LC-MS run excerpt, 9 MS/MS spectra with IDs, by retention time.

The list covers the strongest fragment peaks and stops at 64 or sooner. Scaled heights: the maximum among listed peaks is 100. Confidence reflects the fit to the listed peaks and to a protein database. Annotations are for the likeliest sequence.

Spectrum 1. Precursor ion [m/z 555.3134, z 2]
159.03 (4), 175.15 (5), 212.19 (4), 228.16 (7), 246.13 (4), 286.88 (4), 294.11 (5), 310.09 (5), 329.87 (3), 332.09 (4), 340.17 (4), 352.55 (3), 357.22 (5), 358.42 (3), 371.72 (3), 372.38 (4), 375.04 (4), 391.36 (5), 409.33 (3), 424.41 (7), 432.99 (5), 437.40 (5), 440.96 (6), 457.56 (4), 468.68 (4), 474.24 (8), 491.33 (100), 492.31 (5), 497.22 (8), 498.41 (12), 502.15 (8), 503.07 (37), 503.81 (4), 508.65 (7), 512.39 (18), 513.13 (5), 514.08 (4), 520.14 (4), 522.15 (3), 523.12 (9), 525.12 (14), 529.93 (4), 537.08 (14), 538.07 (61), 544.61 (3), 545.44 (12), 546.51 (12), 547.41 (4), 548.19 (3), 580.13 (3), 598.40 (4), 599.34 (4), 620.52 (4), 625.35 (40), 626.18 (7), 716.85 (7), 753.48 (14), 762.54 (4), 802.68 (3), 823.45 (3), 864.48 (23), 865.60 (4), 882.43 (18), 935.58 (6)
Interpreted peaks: 175.15 (y1); 246.13 (y2); 340.17 (b3-NH3); 512.39 (y4); 546.51 (p-H2O++); 598.40 (b5); 625.35 (y5); 626.18 (y5 M+1); 753.48 (y6); 864.48 (b7); 865.60 (b7 M+1); 882.43 (y7); 935.58 (b8)
Proposed sequence: VQEKLHEAR - 99%
Error: +12.0 ppm
Intensity explained: 26%
Backbone bonds with an ion: 6 of 8
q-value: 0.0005
Order taken from the database: V1-Q2, H6-E7

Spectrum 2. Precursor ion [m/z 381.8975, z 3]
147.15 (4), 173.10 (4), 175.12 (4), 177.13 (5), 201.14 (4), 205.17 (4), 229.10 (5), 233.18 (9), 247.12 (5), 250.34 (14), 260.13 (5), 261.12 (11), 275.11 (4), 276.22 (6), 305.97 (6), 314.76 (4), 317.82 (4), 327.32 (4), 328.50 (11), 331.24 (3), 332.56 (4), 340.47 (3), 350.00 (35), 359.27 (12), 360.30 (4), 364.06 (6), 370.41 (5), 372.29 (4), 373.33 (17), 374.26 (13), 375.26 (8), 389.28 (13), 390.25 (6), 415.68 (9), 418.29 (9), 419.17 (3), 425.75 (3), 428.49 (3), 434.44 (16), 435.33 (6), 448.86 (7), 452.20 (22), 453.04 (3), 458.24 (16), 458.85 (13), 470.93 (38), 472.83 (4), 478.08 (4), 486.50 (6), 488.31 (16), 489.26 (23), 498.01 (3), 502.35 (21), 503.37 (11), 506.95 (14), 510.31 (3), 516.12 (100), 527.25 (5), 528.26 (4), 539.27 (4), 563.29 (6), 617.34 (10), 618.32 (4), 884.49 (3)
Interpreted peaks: 147.15 (y1); 201.14 (a2); 229.10 (b2); 260.13 (y2); 328.50 (b6++); 350.00 (y6-H2O++); 359.27 (y3); 360.30 (y3 M+1); 458.24 (y8++); 488.31 (y4); 506.95 (y9-H2O++); 516.12 (y9++); 527.25 (b5); 617.34 (y5); 618.32 (y5 M+1); 884.49 (b8)
Proposed sequence: LDKAVEEVIK - 99%
Error: +13.9 ppm
Intensity explained: 39%
Backbone bonds with an ion: 7 of 9
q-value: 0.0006
Order taken from the database: K3-V5

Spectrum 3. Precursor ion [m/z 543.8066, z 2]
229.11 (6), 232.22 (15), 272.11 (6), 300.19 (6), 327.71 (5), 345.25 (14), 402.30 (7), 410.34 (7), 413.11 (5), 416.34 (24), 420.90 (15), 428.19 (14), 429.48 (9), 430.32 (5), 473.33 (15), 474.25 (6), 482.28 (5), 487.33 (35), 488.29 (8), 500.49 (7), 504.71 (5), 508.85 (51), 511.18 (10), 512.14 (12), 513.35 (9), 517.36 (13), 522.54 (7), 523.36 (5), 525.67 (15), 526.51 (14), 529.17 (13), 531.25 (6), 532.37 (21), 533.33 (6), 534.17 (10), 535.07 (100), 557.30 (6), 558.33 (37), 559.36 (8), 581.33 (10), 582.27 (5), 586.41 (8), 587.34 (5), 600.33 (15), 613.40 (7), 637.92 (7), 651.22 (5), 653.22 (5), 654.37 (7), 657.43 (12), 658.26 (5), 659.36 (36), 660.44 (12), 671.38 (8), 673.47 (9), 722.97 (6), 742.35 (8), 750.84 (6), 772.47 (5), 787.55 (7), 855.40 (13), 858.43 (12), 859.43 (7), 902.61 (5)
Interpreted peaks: 229.11 (b2); 232.22 (y2); 272.11 (a3); 300.19 (b3); 345.25 (y3); 410.34 (b4-H2O); 416.34 (y4); 428.19 (b4); 487.33 (y5); 488.29 (y5 M+1); 511.18 (b5-H2O); 512.14 (b5-NH3); 529.17 (b5); 535.07 (p-H2O++); 558.33 (y6); 559.36 (y6 M+1); 600.33 (b6); 653.22 (b7-H2O); 654.37 (b7-NH3); 659.36 (y7); 660.44 (y7 M+1); 671.38 (b7); 742.35 (b8); 787.55 (y8); 855.40 (b9); 858.43 (y9); 859.43 (y9 M+1)
Proposed sequence: LDAQTAAALGR - 99%
Error: +14.5 ppm
Intensity explained: 56%
Backbone bonds with an ion: 8 of 10
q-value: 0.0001
Order taken from the database: L1-D2, G10-R11

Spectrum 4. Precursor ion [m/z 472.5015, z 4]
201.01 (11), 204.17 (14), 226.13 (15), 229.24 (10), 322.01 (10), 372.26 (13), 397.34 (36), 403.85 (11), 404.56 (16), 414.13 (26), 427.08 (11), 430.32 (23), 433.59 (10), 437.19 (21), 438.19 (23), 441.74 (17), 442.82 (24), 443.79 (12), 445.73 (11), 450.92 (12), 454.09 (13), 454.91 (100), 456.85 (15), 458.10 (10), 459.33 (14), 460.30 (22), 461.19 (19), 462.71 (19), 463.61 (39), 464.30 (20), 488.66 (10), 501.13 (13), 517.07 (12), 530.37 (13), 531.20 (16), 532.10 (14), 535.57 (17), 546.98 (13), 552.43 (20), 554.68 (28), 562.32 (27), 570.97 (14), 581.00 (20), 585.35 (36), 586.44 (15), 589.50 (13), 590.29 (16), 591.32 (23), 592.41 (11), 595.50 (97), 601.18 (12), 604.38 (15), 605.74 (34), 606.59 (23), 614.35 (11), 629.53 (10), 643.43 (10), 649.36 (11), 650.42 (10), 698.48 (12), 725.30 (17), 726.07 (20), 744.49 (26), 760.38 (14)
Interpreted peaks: 204.17 (y2); 226.13 (b2); 397.34 (y10+++); 430.32 (y4); 438.19 (b4); 546.98 (y9++); 585.35 (b5); 586.44 (b5 M+1); 590.29 (y5); 595.50 (y10++); 649.36 (b11++); 698.48 (b6)
Proposed sequence: PQIVFLPHEVHC(cam)PEGK - 99%
Error: +13.8 ppm
Intensity explained: 25%
Backbone bonds with an ion: 8 of 15
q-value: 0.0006
Order taken from the database: P1-Q2, I3-V4, H8-H11, P13-E14, G15-K16

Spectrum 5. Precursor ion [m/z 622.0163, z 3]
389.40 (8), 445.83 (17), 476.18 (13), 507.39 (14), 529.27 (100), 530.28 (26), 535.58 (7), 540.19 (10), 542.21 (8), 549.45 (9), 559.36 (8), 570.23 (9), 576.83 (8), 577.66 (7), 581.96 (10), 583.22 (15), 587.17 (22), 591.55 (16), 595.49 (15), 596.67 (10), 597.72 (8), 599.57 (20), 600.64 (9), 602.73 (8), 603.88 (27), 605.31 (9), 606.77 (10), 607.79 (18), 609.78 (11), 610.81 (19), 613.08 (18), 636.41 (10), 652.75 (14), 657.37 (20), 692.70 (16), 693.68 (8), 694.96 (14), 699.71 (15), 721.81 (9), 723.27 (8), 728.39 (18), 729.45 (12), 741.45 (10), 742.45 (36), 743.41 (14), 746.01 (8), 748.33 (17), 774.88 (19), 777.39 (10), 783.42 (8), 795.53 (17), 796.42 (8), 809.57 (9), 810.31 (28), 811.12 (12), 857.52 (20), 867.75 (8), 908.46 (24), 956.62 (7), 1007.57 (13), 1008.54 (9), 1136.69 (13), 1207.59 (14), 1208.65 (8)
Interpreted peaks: 476.18 (b4); 529.27 (y5); 530.28 (y5 M+1); 535.58 (y10++); 576.83 (y11-H2O++); 605.31 (b5-H2O); 657.37 (y6); 694.96 (y13++); 728.39 (y7); 777.39 (b7-H2O); 857.52 (y8); 908.46 (b8); 956.62 (y9); 1007.57 (b9); 1008.54 (b9 M+1); 1207.59 (b11); 1208.65 (b11 M+1)
Proposed sequence: RFGDFATLVEAKPVTGR - 90%
Error: +14.4 ppm
Intensity explained: 34%
Backbone bonds with an ion: 7 of 16
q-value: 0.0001
Order taken from the database: R1-D4, F5-T7, P13-R17

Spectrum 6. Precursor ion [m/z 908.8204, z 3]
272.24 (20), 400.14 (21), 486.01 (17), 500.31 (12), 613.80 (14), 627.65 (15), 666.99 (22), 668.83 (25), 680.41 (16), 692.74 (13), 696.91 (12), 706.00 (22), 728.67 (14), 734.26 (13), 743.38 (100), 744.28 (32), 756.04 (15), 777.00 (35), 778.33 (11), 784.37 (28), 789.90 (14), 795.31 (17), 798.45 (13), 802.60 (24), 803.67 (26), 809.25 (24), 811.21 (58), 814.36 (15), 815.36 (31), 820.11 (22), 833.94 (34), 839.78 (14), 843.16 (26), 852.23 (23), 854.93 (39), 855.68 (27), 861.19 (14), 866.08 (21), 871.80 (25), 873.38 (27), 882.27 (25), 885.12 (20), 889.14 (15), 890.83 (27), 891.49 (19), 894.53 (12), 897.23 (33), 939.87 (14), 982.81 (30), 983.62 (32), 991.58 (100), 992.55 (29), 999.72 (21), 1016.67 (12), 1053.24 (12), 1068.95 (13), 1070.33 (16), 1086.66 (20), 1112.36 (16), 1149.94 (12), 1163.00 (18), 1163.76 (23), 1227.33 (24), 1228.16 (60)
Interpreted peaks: 272.24 (y2); 400.14 (y3 or b4); 500.31 (y9++); 734.26 (b15++); 743.38 (y6); 744.28 (y6 M+1); 784.37 (b16++); 811.21 (b17-H2O++); 814.36 (y7); 820.11 (b17++); 991.58 (b21++); 1086.66 (y10); 1163.00 (y23++ or b24++); 1227.33 (b25++)
Proposed sequence: SQLALIGLREEGAAGTASGQAPM(ox)VQPR - 90%
Error: +13.5 ppm
Intensity explained: 31%
Backbone bonds with an ion: 7 of 26
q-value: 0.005
Order taken from the database: S1-G15, G19-Q20, P22-Q25, P26-R27

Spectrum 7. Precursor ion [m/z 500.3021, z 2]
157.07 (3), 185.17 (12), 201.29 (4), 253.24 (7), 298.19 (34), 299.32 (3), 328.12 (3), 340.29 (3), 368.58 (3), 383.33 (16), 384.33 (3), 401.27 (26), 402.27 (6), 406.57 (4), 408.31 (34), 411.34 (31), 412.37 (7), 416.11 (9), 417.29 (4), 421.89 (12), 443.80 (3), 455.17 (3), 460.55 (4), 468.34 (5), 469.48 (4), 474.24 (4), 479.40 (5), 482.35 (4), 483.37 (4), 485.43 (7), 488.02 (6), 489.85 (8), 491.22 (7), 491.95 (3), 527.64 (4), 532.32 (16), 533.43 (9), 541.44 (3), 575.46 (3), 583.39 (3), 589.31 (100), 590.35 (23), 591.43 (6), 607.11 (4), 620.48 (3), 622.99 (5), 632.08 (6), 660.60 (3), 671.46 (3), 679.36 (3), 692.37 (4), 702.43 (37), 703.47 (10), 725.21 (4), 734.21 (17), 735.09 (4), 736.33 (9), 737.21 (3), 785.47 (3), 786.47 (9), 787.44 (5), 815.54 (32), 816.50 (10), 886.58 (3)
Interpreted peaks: 185.17 (b2); 298.19 (b3); 383.33 (a4); 408.31 (y7++); 411.34 (b4); 412.37 (b4 M+1); 417.29 (y3); 443.80 (y8++); 468.34 (b5); 532.32 (y4); 583.39 (b6); 589.31 (y5); 590.35 (y5 M+1); 702.43 (y6); 703.47 (y6 M+1); 815.54 (y7); 816.50 (y7 M+1); 886.58 (y8)
Proposed sequence: LALLGDELR - 99%
Error: +13.6 ppm
Intensity explained: 60%
Backbone bonds with an ion: 6 of 8
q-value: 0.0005
Order taken from the database: E7-R9

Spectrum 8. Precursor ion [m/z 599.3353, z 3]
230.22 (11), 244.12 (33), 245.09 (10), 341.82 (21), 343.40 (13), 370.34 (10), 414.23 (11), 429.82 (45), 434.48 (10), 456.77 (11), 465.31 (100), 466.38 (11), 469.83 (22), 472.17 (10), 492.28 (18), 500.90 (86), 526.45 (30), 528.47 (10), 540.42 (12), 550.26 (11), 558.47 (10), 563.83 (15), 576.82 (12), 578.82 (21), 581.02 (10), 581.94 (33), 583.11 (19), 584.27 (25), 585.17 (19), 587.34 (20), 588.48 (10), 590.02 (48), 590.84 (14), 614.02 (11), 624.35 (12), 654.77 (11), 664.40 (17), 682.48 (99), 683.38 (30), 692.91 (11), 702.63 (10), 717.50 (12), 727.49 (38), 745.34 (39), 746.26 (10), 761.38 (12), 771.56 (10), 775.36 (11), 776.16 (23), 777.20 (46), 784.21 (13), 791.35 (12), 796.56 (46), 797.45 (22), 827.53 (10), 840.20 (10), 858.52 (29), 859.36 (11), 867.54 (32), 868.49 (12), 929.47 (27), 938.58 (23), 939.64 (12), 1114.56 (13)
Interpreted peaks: 230.22 (b2); 244.12 (y2); 341.82 (y6++); 343.40 (y3); 429.82 (b8++); 434.48 (y8++); 465.31 (b9++); 469.83 (y9++); 500.90 (b10++); 526.45 (y10++); 664.40 (y6-H2O); 682.48 (y6); 683.38 (y6 M+1); 727.49 (b14++); 745.34 (b7); 746.26 (b7 M+1); 777.20 (b15++); 784.21 (y15++); 796.56 (y7); 797.45 (y7 M+1); 858.52 (b8); 859.36 (b8 M+1); 867.54 (y8); 868.49 (y8 M+1); 929.47 (b9); 938.58 (y9); 939.64 (y9 M+1); 1114.56 (b11)
Proposed sequence: TQVMDGLLAANPIEVPK - 99%
Error: +16.2 ppm
Intensity explained: 63%
Backbone bonds with an ion: 8 of 16
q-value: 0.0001
Order taken from the database: T1-Q2, V3-L7, P12-E14, P16-K17

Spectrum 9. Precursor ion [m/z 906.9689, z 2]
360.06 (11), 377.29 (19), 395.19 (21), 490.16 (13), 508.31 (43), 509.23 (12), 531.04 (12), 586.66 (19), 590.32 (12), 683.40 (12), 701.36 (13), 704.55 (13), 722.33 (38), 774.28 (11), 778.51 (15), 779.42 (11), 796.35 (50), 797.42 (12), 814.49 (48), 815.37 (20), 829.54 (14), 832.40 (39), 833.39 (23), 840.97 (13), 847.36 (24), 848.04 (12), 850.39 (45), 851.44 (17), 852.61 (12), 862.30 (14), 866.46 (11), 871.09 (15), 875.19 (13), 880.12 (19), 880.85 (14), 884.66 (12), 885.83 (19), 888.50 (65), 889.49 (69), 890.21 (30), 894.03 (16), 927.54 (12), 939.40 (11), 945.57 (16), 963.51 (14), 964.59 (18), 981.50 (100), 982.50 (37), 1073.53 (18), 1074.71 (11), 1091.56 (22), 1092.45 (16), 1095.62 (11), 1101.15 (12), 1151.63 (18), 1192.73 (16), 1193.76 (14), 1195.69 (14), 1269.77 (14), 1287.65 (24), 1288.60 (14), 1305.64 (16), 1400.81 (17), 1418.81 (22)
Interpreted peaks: 395.19 (y3); 508.31 (y4); 509.23 (y4 M+1); 590.32 (a6); 701.36 (b7-H2O); 722.33 (y6); 814.49 (b8-H2O); 815.37 (b8-H2O M+1); 832.40 (b8); 850.39 (y7); 851.44 (y7 M+1); 945.57 (b9-H2O); 963.51 (b9); 981.50 (y8); 982.50 (y8 M+1); 1073.53 (b10-H2O); 1074.71 (b10-H2O M+1); 1091.56 (b10); 1092.45 (b10 M+1); 1192.73 (b11); 1193.76 (b11 M+1); 1195.69 (y10); 1287.65 (b12-H2O); 1288.60 (b12-H2O M+1); 1305.64 (b12); 1400.81 (b13-H2O); 1418.81 (b13)
Proposed sequence: TISTQSTIMQTIIQM(ox)T - 99%
Error: +12.3 ppm
Intensity explained: 50%
Backbone bonds with an ion: 7 of 15
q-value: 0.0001
Order taken from the database: T1-S6, T7-I8, Q14-T16

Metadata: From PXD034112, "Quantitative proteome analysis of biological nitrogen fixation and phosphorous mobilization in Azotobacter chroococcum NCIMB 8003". Proteins were cut into peptides with trypsin. Fragmentation by CID; spectra measured on Orbitrap Fusion. Expect fragment mass errors of up to 0.5 m/z.